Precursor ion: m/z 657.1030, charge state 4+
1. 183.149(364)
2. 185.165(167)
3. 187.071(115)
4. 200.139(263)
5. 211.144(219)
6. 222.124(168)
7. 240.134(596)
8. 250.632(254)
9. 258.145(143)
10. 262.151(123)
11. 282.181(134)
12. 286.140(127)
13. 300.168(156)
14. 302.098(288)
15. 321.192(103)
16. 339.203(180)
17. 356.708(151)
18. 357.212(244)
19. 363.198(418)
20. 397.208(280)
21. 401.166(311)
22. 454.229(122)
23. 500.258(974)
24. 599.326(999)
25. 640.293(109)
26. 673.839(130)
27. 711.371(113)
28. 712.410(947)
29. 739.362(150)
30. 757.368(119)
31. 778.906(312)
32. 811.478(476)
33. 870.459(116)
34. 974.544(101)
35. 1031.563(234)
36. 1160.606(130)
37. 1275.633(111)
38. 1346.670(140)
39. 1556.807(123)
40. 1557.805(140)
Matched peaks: y2 +SR (262.15); y3 +T (363.20); y4 +H (500.26); y4++ (250.63); y5 +V (599.33); y5++ (300.17); y6 +I (712.41); y6++ (356.71); y7 +V (811.48); y8 +Y (974.54); y9 +G (1031.56); y10 +E (1160.61); y11 +D (1275.63); y12 +A (1346.67); y12++ (673.84); y14 +PL (1556.81); y14++ (778.91); b2 +EK (258.15); b3 +V (357.21); b7 (757.37); b8 +I (870.46); b2-H2O (240.13); b3-H2O (339.20); b4-H2O (454.23); b6-H2O (640.29); b7-H2O (739.36); internal PL-CO (183.15); internal GE (187.07); internal AK (200.14); internal PL (211.14); internal PLA (282.18); internal GEV (286.14); internal DGE (302.10); internal PLAD (397.21); internal VDGE (401.17); y14 iso1 (1557.81)
Ranked matches:
  EKVDGEVIAKPLADEGYVIVHTSR: 0.99
PTMs: none | Precursor error: +0.7 ppm | Explained intensity: 95% | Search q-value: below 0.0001 | From protein: Outer membrane protein assembly factor BamB (yfgL, B6EGZ0) | Residues: 137-160 | Species: Aliivibrio salmonicida

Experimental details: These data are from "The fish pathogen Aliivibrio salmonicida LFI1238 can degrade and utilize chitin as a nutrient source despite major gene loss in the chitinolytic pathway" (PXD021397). Species sampled: Aliivibrio salmonicida LFI1238. Conditions of this sample: strain: LFI1238; medium: minimal medium with 1% beta-chitin as sole carbon source; time: mid-exponential phase. Proteins were subjected to digestion with trypsin. MS2 spectra: HCD, acquired on Q Exactive.